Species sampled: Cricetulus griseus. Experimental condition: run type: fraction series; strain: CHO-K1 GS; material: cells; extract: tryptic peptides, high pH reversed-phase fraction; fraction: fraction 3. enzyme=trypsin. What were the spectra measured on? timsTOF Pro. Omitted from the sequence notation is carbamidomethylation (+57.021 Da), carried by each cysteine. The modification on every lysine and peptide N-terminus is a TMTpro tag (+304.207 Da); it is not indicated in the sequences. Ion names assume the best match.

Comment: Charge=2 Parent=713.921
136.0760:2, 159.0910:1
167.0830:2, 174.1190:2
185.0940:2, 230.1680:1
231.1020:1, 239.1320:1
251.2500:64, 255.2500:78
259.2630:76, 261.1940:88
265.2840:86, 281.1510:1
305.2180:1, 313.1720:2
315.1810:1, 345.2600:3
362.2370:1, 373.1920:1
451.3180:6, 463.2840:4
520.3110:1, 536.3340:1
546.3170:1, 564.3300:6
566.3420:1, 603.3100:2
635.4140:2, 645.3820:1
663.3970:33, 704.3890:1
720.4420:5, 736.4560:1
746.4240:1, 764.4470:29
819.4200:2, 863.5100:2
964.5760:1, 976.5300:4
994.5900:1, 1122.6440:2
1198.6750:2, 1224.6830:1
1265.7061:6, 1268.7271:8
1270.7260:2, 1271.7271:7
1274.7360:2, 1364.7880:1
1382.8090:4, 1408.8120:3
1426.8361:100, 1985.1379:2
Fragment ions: 451.3180 = y1 +K, 566.3420 = y2 +D, 863.5100 = y5 +VTP, 964.5760 = y6 +T, 362.2370 = b1 +G, 463.2840 = b2 +T, 564.3300 = b3 +T, 663.3970 = b4 +V, 764.4470 = b5 +T, 976.5300 = b7 +PD, 546.3170 = b3-H2O, 645.3820 = b4-H2O, 746.4240 = b5-H2O, 536.3340 = a3, 736.4560 = a5, 1426.8361 = p
Ranking:
1. GTTVTPDK 90%
PTMs: only the fixed ones
Elemental formula: C50[13C]14H109N11[15N]4O20
Calculated monoisotopic mass: 1425.8324 Da
Bonds covered: 7 of 7
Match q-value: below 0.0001
Precursor neutral mass: 1425.827 Da
Stretches of unproven order: none